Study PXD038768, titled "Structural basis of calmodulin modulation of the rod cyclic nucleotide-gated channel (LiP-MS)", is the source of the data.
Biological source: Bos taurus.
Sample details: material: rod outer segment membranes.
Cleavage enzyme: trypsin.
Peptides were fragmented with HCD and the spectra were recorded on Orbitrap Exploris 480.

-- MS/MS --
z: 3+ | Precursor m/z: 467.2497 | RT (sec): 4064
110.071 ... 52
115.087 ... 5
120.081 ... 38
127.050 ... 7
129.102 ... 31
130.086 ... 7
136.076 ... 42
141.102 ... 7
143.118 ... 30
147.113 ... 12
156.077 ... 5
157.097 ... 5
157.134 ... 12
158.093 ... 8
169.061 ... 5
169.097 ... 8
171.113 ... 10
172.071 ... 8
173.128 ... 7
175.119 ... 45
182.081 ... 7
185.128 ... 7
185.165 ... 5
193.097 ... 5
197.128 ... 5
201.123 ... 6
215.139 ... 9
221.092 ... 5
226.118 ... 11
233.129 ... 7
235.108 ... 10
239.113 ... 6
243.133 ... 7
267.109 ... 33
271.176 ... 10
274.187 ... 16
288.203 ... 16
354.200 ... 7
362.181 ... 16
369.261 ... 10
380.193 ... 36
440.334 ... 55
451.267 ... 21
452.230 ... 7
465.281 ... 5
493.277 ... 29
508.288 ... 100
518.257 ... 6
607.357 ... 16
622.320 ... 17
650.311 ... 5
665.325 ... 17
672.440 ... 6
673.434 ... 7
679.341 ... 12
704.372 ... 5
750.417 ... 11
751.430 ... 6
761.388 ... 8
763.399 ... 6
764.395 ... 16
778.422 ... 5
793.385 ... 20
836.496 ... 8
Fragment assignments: 175.12 -> y1 | 288.20 -> y2 | 451.27 -> y3 | 508.29 -> y4 | 607.36 -> y5 | 778.42 -> y7 | 267.11 -> b2 | 380.19 -> b3 | 493.28 -> b4 | 622.32 -> b5 | 679.34 -> b6 | 793.39 -> b7 | 158.09 -> y1-17 | 271.18 -> y2-17 | 704.37 -> y6-17 | 761.39 -> y7-17 | 362.18 -> b3-18 | 239.11 -> a2 | 465.28 -> a4 | 129.10 -> internal VG-28 | 157.10 -> internal VG | 172.07 -> internal GN | 193.10 -> internal GY-28 | 215.14 -> internal EI-28 | 221.09 -> internal GY | 243.13 -> internal EI | 110.07 -> imm(H) | 136.08 -> imm(Y)
Candidate: HEILEGNVGYLR
Confidence in the match: 0.99
Formula: C62H98N18O19 | Precursor error: +1.2 ppm | Explained intensity: 59% | Bond coverage: 10 of 11 | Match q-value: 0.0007 | Protein match: Retinol-binding protein 3 (RBP3, P12661) | Residues: 123-134 | Taxon: Bos taurus | Neutral mass: 1398.727 Da